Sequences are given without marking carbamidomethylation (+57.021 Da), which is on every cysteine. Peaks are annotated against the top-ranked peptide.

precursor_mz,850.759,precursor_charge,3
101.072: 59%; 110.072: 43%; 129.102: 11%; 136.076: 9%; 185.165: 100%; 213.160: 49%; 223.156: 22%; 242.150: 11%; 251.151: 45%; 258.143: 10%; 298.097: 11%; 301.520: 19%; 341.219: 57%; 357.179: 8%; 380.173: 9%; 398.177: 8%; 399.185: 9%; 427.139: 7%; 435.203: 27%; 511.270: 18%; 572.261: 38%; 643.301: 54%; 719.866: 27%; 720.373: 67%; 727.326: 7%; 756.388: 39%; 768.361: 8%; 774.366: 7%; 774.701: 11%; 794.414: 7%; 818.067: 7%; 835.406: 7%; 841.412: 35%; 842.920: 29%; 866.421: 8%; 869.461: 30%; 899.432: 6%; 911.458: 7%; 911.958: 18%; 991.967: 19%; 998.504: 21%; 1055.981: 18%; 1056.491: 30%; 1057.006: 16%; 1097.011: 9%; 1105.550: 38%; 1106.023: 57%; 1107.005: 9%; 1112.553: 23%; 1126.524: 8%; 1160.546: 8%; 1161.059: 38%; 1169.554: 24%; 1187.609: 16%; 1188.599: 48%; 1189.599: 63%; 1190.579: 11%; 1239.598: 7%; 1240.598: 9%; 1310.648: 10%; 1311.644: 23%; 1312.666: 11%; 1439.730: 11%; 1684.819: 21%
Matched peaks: 101.072 Imm-Q; 110.072 Imm-H; 129.102 y_1-18; 136.076 Imm-Y; 185.165 a_2; 213.160 b_2; 242.150 int. LQ; 258.143 y_2-17; 298.097 int. CH; 341.219 b_3; 357.179 int. QVE; 427.139 int. ECH; 435.203 y_3; 511.270 int. HPYL; 572.261 y_4; 643.301 y_5; 719.866 b_12(2+); 756.388 y_6; 768.361 b_13-17(2+); 794.414 y_13(2+); 841.412 b_14(2+); 842.920 y_14(2+); 866.421 b_7; 869.461 y_7; 911.458 y_15(2+); 998.504 y_8; 1055.981 y_17(2+); 1056.491 y_17(2+) 13C; 1097.011 y_18-17(2+); 1112.553 y_9; 1126.524 b_9; 1160.546 y_19-18(2+); 1161.059 y_19-17(2+); 1169.554 y_19(2+); 1239.598 b_10; 1240.598 y_10; 1310.648 b_11; 1311.644 y_11; 1684.819 y_14
Best match: VLQVECHPYLAQNELIAHCQK
Confidence: 0.99
Chemical formula: C111H176N32O33S2; Calculated monoisotopic mass: 2549.2519 Da; Matched intensity: 64%; Bonds covered: 16 of 20; Residues the ladder does not order: V1-L2, E5-C6, C19-K21

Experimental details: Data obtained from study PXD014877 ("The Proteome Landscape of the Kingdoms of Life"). Recorded for this sample: organism: Gallus gallus; fraction: high-pH fraction 7. Cleavage enzyme: trypsin. Spectra from Q Exactive, fragmentation method HCD.